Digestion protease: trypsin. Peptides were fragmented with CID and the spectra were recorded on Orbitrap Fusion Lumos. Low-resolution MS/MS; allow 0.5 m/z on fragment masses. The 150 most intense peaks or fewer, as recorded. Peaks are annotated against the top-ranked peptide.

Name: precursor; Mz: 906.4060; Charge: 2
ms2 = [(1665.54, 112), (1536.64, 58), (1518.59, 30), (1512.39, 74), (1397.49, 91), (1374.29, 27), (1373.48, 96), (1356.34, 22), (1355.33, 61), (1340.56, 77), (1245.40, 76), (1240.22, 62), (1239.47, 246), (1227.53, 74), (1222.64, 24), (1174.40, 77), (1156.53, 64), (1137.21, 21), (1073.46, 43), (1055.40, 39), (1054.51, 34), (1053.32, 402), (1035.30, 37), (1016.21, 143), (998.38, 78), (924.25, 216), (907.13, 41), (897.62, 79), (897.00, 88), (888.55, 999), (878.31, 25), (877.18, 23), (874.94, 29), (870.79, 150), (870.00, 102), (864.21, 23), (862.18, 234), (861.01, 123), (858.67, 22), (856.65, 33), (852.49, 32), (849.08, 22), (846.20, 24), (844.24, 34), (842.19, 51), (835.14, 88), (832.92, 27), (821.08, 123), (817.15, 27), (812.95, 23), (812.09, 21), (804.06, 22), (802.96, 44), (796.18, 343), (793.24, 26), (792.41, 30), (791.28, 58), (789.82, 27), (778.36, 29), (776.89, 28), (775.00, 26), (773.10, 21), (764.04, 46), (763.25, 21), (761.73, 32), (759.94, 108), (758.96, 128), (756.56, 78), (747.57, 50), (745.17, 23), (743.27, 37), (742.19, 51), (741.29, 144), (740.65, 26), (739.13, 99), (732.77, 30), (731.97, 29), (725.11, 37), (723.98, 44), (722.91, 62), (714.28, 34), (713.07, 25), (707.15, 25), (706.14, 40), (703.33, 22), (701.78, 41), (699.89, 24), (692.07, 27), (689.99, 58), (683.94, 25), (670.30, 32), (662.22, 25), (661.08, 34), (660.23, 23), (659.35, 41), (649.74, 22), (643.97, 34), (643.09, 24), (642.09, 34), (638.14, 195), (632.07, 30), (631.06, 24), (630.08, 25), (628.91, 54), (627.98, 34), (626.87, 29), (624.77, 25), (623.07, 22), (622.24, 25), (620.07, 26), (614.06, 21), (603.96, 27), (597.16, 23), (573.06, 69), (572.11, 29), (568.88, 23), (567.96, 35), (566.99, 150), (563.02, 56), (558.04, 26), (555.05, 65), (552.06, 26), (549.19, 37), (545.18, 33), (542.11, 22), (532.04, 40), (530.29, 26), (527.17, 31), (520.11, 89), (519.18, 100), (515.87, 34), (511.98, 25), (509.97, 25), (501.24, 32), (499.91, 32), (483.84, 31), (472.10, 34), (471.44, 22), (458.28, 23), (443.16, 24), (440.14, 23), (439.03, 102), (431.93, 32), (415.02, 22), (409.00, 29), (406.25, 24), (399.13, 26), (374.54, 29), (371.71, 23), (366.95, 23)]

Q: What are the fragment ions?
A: 439.03 is y3, 566.99 is y4, 638.14 is y5, 739.13 is y6, 796.18 is y7, 924.25 is y8, 1053.32 is y9, 1239.47 is y10, 1397.49 is y12, 1512.39 is y13, 821.08 is y14^2+, 415.02 is b4, 472.10 is b5, 573.06 is b6, 1016.21 is b9, 1174.40 is b11, 1245.40 is b12, 1373.48 is b13, 1665.54 is b15, 1035.30 is y9-H2O, 555.05 is b6-H2O, 741.29 is b7-H2O, 545.18 is a6, 897.00 is p-H2O^2+, 440.14 is y3 isotope, 567.96 is y4 isotope, 742.19 is b7-H2O isotope, 1054.51 is y9 isotope, 1374.29 is b13 isotope

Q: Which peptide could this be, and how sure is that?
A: GIEDGTWEQGTAQYEK (almost certain)

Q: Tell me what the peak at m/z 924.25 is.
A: m/z: 924.25 | Ion: y8 | Description: the last 8 residues (QGTAQYEK), charge 1+

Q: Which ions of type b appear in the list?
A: b4, b5, b6, b9, b11, b12, b13 and b15.

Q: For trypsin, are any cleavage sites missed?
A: Missed sites: 0.

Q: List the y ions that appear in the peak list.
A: y3, y4, y5, y6, y7, y8, y9, y10, y12, y13 and y14.